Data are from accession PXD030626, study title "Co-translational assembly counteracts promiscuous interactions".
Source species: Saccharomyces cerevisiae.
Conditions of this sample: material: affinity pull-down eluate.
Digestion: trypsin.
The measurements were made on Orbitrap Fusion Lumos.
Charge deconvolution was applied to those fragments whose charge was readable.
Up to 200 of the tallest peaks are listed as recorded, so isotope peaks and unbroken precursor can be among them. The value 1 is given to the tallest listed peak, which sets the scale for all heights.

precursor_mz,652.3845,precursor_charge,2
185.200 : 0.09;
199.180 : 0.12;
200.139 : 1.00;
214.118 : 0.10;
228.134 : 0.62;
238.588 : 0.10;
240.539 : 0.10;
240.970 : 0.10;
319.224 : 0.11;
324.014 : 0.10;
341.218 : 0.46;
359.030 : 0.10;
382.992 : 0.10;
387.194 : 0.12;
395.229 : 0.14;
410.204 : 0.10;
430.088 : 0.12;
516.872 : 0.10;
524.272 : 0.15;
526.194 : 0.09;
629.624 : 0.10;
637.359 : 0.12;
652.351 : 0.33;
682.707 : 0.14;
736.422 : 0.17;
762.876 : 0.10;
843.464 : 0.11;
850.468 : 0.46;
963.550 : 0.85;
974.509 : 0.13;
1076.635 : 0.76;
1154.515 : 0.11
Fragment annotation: 395.229 = y3 +TFK | 524.272 = y4 +E | 637.359 = y5 +L | 736.422 = y6 +V | 850.468 = y7 +N | 963.550 = y8 +L | 1076.635 = y9 +L | 228.134 = b2 +NL | 341.218 = b3 +L | 200.139 = a2 | 214.118 = NV internal
ID: NLLLNVLETFK
Match confidence: 99%
Mods: none | Mass error: -0.2 ppm | Share of listed intensity explained: 66% | Bonds covered: 7 of 10 | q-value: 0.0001 | Protein's organism: Saccharomyces cerevisiae | Order not shown by the fragments: N1-L2, T9-K11